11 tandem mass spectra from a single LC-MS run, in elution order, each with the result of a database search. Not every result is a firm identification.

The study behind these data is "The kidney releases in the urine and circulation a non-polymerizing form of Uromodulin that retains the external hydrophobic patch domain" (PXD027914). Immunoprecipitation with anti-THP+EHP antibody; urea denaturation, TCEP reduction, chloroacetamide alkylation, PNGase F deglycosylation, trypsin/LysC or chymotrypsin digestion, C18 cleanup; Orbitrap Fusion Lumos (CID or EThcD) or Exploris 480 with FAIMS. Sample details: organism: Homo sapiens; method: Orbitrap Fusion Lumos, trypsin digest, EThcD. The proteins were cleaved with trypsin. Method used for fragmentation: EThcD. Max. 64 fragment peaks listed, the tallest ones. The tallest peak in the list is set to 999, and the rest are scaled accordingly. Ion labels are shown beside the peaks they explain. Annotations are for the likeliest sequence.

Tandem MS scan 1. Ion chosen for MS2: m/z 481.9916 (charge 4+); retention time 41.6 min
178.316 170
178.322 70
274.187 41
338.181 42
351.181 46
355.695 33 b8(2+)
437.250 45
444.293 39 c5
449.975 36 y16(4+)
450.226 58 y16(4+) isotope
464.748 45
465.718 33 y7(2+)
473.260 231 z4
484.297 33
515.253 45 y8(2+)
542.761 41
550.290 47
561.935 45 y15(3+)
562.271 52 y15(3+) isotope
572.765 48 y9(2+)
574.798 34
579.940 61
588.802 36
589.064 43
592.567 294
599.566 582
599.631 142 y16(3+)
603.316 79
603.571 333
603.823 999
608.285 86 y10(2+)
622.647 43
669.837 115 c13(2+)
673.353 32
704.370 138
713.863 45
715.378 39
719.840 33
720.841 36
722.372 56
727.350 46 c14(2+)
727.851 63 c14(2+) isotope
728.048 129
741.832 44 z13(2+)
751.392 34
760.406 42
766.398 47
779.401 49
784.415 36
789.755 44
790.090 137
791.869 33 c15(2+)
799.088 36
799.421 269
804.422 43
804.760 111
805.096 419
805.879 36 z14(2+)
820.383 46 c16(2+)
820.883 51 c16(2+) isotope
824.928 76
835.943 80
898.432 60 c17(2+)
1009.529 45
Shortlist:
* GALGKDPAADVYYDEGRK, very strong, 99%
Precursor error: +2.4 ppm; Backbone bonds with an ion: 13 of 17; Precursor neutral mass: 1923.937 Da

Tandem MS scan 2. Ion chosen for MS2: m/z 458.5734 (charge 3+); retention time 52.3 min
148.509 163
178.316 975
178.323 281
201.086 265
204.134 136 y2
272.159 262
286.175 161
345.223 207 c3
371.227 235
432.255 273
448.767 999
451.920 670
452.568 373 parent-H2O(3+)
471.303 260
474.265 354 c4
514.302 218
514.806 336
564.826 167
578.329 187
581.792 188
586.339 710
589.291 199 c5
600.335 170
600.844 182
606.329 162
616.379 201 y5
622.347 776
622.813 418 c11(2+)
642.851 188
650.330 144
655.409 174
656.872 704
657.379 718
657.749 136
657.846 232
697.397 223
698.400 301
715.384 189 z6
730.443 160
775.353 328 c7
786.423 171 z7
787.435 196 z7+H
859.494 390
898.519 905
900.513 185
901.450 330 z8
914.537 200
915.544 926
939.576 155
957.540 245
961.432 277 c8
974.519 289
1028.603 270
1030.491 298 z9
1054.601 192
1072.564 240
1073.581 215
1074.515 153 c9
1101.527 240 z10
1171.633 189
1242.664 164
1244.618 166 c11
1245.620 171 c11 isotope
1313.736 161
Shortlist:
* QKAEDADWLIGK, very strong, 99%
Precursor error: -0.2 ppm; Backbone bonds with an ion: 10 of 11; Precursor neutral mass: 1372.698 Da

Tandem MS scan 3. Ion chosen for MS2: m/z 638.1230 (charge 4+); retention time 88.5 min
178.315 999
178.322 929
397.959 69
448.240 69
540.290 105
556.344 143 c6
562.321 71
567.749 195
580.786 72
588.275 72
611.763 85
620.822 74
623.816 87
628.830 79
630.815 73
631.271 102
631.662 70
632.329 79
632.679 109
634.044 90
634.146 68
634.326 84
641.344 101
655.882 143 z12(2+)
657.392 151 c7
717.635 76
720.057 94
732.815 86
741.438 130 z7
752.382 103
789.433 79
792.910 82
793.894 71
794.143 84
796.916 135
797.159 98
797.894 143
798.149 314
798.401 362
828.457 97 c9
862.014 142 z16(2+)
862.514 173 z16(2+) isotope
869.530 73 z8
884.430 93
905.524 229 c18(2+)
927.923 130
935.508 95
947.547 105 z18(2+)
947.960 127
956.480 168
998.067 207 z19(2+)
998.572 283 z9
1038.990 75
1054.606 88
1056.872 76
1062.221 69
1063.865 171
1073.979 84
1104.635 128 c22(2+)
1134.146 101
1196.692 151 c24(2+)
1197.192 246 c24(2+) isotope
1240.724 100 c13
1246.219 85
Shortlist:
* LGPALSTGNSVILKPSEKSPLTAIR, strong, 90%
Precursor error: +1.6 ppm; Backbone bonds with an ion: 9 of 24; Precursor neutral mass: 2548.463 Da

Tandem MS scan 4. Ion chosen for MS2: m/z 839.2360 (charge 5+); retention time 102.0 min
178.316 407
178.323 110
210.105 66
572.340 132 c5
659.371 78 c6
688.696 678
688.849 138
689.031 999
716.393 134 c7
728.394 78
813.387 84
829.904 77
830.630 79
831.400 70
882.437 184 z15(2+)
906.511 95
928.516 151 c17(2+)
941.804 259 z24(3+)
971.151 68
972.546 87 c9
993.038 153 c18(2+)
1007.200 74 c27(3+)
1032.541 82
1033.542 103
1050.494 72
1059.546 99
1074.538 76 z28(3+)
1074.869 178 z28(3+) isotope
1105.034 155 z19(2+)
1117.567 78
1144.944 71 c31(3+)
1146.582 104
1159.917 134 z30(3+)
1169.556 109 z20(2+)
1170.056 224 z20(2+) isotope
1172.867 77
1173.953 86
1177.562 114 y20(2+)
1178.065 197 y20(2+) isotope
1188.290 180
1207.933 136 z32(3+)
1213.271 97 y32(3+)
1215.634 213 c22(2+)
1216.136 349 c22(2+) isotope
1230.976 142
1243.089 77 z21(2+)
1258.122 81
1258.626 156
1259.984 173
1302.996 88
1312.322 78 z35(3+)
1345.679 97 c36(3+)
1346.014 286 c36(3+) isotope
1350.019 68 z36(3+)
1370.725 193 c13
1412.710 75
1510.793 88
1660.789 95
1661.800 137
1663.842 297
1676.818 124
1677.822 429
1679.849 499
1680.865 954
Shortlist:
* QILEASGQKVPDSKPIFEFNPSHPLIEKLDGEQSEER, strong, 90%
Precursor error: +7.4 ppm; Backbone bonds with an ion: 14 of 36; Precursor neutral mass: 4191.144 Da

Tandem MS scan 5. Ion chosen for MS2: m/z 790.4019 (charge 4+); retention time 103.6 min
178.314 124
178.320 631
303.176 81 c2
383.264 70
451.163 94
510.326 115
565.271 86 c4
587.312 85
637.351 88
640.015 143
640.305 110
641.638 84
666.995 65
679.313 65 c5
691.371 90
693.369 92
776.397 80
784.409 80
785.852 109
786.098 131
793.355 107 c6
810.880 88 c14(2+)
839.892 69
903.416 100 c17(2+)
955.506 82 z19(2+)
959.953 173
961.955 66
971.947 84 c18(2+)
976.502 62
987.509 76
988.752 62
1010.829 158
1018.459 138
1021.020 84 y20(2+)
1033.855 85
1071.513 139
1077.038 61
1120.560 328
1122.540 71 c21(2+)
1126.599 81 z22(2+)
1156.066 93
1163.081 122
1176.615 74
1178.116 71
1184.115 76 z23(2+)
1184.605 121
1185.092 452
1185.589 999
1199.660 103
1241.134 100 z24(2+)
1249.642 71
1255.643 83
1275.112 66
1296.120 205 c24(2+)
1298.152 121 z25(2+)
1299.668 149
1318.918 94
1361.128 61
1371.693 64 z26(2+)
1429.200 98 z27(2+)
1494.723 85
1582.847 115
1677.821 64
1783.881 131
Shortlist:
* REDFNNDKVDAGEIGAGHTVTALYEIVPK, strong, 90%
Precursor error: +3.3 ppm; Backbone bonds with an ion: 13 of 28; Precursor neutral mass: 3157.578 Da

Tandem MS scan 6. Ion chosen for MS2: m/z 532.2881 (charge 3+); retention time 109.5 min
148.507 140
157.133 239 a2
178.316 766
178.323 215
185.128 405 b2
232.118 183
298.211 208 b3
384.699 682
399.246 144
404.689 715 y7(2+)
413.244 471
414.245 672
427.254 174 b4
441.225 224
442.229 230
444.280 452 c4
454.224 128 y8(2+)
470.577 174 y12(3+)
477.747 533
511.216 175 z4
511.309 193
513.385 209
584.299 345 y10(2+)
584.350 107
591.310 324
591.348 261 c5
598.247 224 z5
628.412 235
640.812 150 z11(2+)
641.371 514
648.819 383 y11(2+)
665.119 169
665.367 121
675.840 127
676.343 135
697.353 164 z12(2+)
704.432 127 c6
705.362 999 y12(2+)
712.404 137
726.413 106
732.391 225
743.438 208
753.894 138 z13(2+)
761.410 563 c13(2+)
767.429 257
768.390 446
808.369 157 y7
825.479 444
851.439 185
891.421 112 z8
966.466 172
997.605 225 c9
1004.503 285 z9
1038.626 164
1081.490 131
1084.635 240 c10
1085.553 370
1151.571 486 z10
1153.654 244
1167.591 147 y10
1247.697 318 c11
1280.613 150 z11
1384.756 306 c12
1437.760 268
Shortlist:
* ALLEFLVPPSYHHA at M+1, strong, 90%
Backbone bonds with an ion: 12 of 13; Precursor neutral mass: 1593.842 Da (M+1 peak)

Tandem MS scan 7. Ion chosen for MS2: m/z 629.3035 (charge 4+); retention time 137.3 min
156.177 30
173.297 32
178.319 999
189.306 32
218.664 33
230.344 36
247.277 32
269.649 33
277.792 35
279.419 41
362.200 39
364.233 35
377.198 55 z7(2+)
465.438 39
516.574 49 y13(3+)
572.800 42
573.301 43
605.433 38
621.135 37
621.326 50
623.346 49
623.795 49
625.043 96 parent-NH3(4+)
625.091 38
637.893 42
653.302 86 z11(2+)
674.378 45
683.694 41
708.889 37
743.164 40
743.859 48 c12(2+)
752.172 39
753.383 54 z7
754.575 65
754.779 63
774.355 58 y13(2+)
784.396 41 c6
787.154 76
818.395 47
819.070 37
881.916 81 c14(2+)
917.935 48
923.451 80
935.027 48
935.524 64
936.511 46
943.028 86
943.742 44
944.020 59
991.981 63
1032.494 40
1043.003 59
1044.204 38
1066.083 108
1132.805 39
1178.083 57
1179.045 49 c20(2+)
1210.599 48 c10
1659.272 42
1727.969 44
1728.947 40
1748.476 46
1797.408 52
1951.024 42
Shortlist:
* WMQAHLSLPEEFFEALHEGSR, strong, 90%
Precursor error: +2.0 ppm; Backbone bonds with an ion: 6 of 20; Precursor neutral mass: 2513.185 Da

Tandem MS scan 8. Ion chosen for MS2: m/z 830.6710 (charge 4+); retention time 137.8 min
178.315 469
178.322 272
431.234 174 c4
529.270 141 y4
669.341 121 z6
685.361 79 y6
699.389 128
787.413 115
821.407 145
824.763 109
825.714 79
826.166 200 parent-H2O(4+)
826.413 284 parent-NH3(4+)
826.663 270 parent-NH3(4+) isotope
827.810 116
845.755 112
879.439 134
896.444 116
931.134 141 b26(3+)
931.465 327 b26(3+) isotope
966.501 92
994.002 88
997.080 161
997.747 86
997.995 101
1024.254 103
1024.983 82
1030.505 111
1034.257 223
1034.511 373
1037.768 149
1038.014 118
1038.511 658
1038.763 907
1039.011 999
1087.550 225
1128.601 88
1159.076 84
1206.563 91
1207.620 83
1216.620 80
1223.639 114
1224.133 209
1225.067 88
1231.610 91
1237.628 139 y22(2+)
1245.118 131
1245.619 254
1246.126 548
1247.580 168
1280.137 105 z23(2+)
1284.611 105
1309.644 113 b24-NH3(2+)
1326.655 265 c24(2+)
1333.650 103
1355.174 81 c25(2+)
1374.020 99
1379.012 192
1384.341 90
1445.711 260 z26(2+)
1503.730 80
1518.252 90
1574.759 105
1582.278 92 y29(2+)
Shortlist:
* RAADAPYTDPYQALIMASLVEKETGVPQER, weak, 60%
* anything else, weak, 40%
Precursor neutral mass: 3318.655 Da

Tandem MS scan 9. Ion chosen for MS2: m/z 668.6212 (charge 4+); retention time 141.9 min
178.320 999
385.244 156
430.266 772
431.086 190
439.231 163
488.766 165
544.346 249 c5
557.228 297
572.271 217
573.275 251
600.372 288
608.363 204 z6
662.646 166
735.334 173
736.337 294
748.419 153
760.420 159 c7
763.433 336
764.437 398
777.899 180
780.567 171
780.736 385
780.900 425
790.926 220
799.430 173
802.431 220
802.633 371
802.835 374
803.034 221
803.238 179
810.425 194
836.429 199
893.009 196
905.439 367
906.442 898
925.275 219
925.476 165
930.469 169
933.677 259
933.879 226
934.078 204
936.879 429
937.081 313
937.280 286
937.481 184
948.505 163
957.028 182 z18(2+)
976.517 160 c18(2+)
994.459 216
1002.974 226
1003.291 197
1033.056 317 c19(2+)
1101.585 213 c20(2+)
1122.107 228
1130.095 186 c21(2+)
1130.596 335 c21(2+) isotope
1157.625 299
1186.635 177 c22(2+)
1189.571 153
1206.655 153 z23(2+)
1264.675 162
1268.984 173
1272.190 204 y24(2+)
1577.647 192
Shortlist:
* KDVALDTENPALHFLVNGIHGLIGK, strong, 90%
Precursor error: +2.4 ppm; Backbone bonds with an ion: 9 of 24; Precursor neutral mass: 2670.456 Da

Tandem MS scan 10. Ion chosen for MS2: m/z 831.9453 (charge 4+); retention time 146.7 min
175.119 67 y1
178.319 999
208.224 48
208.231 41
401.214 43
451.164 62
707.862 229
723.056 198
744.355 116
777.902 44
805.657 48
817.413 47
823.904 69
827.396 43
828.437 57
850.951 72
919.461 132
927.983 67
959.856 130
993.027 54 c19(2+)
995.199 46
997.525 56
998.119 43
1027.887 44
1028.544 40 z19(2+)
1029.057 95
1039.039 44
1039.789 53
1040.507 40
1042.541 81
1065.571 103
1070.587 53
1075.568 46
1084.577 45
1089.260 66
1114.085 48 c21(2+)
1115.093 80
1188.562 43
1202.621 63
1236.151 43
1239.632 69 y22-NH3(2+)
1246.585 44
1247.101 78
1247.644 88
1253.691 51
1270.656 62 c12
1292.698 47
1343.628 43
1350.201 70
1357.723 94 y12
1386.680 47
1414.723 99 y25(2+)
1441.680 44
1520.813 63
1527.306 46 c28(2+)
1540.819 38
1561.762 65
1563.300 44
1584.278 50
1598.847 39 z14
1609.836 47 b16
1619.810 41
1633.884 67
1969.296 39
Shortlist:
* ALAAGIHVPEMYGVISTEKEIDKLDEIIGGR, weak, 45%
* AIAAGIHVPEMYGVISTEKEIDKLDEIIGGR, weak, 45%
The I/L forms fit the peaks equally well.
Precursor neutral mass: 3323.752 Da

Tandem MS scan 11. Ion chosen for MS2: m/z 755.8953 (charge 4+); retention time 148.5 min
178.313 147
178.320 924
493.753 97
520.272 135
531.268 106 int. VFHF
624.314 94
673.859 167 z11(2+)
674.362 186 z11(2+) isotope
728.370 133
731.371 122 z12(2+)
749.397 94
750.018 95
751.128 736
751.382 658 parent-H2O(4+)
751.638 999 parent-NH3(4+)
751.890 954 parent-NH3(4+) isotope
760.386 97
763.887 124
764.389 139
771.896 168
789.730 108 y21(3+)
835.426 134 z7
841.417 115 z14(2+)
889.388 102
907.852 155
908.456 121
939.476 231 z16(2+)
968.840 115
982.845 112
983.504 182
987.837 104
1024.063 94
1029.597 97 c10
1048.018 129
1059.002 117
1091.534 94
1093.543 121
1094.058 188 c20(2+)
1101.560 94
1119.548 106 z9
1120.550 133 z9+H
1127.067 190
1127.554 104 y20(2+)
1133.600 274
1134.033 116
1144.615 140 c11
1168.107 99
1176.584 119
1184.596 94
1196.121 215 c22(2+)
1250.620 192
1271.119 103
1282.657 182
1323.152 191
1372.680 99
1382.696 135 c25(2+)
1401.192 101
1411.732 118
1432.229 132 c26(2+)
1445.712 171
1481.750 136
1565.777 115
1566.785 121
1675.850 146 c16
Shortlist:
* ELAQLVLGSTDVPYGDKVFHFGEPFVR, strong, 90%
Precursor error: +2.6 ppm; Backbone bonds with an ion: 12 of 26; Precursor neutral mass: 3019.552 Da